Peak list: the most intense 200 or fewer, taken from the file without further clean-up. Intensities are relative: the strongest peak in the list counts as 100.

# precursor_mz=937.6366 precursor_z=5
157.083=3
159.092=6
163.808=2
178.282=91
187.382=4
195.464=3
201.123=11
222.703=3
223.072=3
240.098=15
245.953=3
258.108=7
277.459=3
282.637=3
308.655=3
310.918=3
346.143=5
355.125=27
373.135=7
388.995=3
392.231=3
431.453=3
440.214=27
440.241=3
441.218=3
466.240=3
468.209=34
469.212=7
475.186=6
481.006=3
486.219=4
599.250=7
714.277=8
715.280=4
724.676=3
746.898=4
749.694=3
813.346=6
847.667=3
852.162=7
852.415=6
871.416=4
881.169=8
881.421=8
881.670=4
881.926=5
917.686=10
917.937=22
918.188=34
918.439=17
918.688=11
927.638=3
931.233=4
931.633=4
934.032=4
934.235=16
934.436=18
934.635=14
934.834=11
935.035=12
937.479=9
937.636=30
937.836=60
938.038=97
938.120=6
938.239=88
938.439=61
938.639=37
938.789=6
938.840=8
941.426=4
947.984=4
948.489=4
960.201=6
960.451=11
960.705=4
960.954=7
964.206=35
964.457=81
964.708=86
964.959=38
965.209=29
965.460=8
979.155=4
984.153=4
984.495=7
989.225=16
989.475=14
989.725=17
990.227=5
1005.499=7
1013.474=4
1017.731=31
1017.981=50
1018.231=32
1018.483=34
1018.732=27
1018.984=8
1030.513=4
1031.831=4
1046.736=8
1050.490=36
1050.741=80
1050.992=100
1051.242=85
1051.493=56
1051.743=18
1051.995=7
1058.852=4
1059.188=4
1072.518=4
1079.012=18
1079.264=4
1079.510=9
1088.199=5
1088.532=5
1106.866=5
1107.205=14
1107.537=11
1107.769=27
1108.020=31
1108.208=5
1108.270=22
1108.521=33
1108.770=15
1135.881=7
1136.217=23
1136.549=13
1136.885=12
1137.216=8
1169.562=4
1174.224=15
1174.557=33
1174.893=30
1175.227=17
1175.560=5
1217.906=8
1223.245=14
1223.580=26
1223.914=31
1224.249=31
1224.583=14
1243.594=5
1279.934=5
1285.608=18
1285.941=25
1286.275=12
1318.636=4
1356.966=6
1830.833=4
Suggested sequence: EQDIMDVWFDSGSSHQAVLEERDDLVRPADLYLEGSDQYR
Match probability: 90%
Error: +0.1 ppm
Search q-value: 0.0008
Organism: Bacillus subtilis
Fragment assignments:
  159.092 W immonium
  240.098 b2-H2O
  258.108 b2
  355.125 b3-H2O
  373.135 b3
  466.240 y3
  468.209 b4-H2O
  469.212 b4-H2O isotope
  486.219 b4
  599.250 b5-H2O
  714.277 b6-H2O
  715.280 b6-H2O isotope
  813.346 b7-H2O
  934.032 parent-H2O^5
  934.235 parent-NH3^5
  934.436 parent-NH3^5 isotope
  934.635 parent-NH3^5 2nd isotope
  934.834 parent-NH3^5 3rd isotope
  937.636 parent^5
  937.836 parent^5 isotope
  938.038 parent^5 2nd isotope
  938.239 parent^5 3rd isotope
  947.984 y16++
  948.489 y16++ isotope
  984.153 y25+++
  984.495 y25+++ isotope
  1005.499 y17++
  1058.852 y27+++
  1059.188 y27+++ isotope
  1106.866 y29+++
  1107.205 y29+++ isotope
  1107.537 y29+++ 2nd isotope
  1135.881 y30+++
  1136.217 y30+++ isotope
  1136.549 y30+++ 2nd isotope
  1136.885 y30+++ 3rd isotope
  1174.224 y31+++
  1174.557 y31+++ isotope
  1174.893 y31+++ 2nd isotope
  1175.227 y31+++ 3rd isotope
  1223.245 y32+++
  1223.580 y32+++ isotope
  1223.914 y32+++ 2nd isotope
  1224.249 y32+++ 3rd isotope
  1243.594 y10

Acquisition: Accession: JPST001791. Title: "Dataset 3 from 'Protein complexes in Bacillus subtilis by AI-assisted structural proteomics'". The sample was taken from Bacillus subtilis subsp. subtilis str. 168. Experimental condition: strain: 168; material: cells, soluble proteome; treatment: in-cell crosslinking with DSSO; extract: crosslinked peptides enriched by cation exchange and size exclusion chromatography. Proteins were cut into peptides with trypsin. Instrument = Orbitrap Fusion Lumos.